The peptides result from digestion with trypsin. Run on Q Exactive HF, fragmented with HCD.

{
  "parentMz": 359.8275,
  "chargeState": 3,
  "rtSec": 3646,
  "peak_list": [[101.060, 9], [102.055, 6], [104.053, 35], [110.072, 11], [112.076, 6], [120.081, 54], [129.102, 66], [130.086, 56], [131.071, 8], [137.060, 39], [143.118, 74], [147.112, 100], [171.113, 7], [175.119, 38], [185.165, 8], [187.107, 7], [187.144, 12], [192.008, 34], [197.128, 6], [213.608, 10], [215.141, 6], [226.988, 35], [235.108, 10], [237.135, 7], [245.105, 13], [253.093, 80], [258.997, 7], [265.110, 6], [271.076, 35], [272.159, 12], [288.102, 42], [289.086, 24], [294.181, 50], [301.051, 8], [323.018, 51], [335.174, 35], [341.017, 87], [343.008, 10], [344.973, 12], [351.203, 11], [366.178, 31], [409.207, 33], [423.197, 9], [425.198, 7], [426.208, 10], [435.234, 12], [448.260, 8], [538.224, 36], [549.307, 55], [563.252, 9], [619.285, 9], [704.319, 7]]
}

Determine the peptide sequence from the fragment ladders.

The precursor sits at m/z 359.8275 with charge 3+, so the neutral mass is 1076.461 Da.

y series, reading in from the C-terminus, initial value water plus a proton (19.018):
y1 147.112: +128.094 = K
y2 294.181: +147.069 = F
y3 409.207: +115.026 = D
Delta mass, final y ion to intact peptide (MH+): 668.26 = a gap of unknown composition

b series from the N-terminal end, starting value H+ (1.007):
b2 253.093: +252.086 = a gap consistent with D + H
b3 366.178: +113.085 = L/I
b4 423.197: +57.019 = G
b5 538.224: +115.027 = D

Given the precursor mass, the b ion at 538.224 and the y ion at 409.207 break bonds that are 131.04 apart: M

Result: [252.086]LGDMDFK, incomplete where a mass is shown. Read L as L or I.

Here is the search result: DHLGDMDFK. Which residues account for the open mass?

DH weighs 252.086, for the gap of 252.086.
Peptide mass: 1076.460 Da (calculated).

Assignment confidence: confident, 99%
What each peak is:
104.053 → imm(M)
110.072 → imm(H)
120.081 → imm(F)
129.102 → y1-H2O
130.086 → y1-NH3
147.112 → y1
253.093 → b2
294.181 → y2
366.178 → b3
409.207 → y3
423.197 → b4
538.224 → b5